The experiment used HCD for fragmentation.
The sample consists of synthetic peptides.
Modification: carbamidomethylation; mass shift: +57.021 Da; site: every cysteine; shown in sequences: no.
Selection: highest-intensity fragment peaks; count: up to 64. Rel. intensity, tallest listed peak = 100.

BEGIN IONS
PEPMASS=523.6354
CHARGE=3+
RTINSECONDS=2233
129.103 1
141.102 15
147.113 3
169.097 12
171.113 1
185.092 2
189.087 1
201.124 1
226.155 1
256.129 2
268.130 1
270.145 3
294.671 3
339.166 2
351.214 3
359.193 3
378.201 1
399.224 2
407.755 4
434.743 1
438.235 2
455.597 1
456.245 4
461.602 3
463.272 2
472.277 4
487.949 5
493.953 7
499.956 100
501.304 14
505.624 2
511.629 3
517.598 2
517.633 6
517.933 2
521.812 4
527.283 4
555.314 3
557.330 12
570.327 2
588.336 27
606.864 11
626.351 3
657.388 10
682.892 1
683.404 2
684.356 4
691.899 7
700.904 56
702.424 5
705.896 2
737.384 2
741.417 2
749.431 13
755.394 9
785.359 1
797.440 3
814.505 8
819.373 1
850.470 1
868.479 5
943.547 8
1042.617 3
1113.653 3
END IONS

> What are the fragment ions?
y1 147.11, y4 501.30, y5 588.34, y5++ 294.67, y6++ 351.21, y7 814.51, y7++ 407.76, y8 943.55, y8++ 472.28, y9 1042.62, y9++ 521.81, y10 1113.65, y10++ 557.33, y11++ 606.86, y12++ 657.39, y13++ 700.90, y14++ 749.43, y14+++ 499.96, b2 169.10, b3 256.13, b5 456.25, b6 527.28, b7 626.35, b8 755.39, b9 868.48, y1-H2O 129.10, y5-H2O 570.33, y6-H2O 683.40, y8-H2O++ 463.27, y13-H2O++ 691.90, b4-H2O 339.17, b5-H2O 438.24, b8-H2O 737.38, b9-H2O 850.47, a2 141.10, prec-H2O+++ 517.63, VA internal 171.11, PS internal 185.09, ST internal 189.09, TV internal 201.12, PK internal 226.16, STVA internal 359.19, VAVE internal 399.22, PSTVAV internal 555.31

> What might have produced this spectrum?
APSTVAVELLSPKEK, 0.99